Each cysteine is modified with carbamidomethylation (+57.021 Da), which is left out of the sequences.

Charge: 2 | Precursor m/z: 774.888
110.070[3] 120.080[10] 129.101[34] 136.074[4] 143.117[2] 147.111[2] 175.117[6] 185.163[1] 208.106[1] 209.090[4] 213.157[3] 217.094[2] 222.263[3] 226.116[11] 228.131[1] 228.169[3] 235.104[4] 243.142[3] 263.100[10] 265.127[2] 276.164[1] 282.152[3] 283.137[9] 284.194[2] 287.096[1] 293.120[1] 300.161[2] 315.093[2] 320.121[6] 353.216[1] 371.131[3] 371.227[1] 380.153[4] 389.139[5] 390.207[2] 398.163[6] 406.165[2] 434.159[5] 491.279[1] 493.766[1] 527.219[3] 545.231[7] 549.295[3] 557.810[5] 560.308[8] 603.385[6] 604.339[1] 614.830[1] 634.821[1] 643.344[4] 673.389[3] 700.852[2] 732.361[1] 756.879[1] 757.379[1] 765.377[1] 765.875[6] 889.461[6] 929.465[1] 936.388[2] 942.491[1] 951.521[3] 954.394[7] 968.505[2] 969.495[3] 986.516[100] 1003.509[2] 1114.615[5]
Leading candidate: FDGNKPDTLGLNTR with an M+1 precursor, 0.90
PTMs: none
Chemical formula: C66H106N20O23
Matched intensity: 60%
Backbone bonds with an ion: 11 of 13
Neutral mass: 1547.761 Da (M+1 peak)
Identified fragments: immonium F = 120.080 | y(1) = 175.117 | int LN = 228.131 | a(2) = 235.104 | int NK = 243.142 | b(2) = 263.100 | y(2) = 276.164 | int LGL = 284.194 | int DGN = 287.096 | b(3) = 320.121 | y(3) = 390.207 | a(4) = 406.165 | b(4) = 434.159 | y(9)²⁺ = 493.766 | b(5)-NH3 = 545.231 | y(10)-NH3²⁺ = 549.295 | y(10)²⁺ = 557.810 | y(5) = 560.308 | y(11)²⁺ = 614.830 | y(12)-NH3²⁺ = 634.821 | y(12)²⁺ = 643.344 | y(6) = 673.389 | y(13)²⁺ = 700.852 | p-H2O²⁺ = 765.377 | p-NH3²⁺ = 765.875 | y(8) = 889.461 | y(9)-H2O = 968.505 | y(9)-NH3 = 969.495 | y(9) = 986.516 | y(10) = 1114.615

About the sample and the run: The sample comes from Homo sapiens. Conditions of this sample: material: liver tissue; method: LC-MS/MS, Q Exactive HF. The digesting enzyme was trypsin. Ion dissociation was performed by HCD.